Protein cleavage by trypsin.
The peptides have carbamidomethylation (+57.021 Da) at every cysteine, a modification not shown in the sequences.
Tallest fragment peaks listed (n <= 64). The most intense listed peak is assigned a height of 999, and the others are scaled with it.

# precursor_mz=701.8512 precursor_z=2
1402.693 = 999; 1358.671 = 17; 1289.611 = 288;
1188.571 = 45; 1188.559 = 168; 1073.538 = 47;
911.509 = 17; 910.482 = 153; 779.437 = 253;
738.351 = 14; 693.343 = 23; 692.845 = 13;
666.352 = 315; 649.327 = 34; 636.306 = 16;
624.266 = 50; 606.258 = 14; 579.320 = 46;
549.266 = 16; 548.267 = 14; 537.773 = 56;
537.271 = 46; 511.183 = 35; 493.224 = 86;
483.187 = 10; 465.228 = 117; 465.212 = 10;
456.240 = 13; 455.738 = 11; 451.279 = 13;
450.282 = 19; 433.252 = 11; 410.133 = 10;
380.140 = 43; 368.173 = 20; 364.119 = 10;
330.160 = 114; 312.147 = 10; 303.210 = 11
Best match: unidentified
Observed mass: 1401.688 Da